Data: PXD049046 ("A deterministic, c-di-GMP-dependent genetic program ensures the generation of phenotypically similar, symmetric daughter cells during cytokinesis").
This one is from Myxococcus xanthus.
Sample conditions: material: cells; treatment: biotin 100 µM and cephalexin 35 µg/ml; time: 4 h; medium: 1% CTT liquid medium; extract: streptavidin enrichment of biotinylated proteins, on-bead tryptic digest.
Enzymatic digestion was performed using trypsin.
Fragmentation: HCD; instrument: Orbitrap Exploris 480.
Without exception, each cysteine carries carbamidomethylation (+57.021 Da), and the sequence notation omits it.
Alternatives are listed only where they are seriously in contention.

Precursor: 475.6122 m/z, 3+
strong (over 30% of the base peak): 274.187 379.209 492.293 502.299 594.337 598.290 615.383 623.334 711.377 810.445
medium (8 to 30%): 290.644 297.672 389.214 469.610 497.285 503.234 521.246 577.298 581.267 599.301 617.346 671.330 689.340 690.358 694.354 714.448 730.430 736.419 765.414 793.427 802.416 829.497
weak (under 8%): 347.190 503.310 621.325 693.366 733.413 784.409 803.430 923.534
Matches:
1. QTRPDLVLLDVR, probability 99%
Molecular formula: C62H109N19O19
Calculated mass: 1423.8147 Da
Explained intensity: 56%
Backbone bonds with an ion: 6 of 11
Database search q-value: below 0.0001
Measured neutral mass: 1423.815 Da
Peak assignments: 274.187 y2+; 389.214 y3+; 502.299 y4+; 615.383 y5+; 714.448 y6+; 598.290 b5+; 711.377 b6+; 810.445 b7+; 923.534 b8+; 581.267 b5-NH3+; 290.644 b5-H2O++; 693.366 b6-H2O+; 694.354 b6-NH3+; 347.190 b6-H2O++; 793.427 b7-NH3+; 617.346 b11-NH3++; 469.610 parent-H2O+++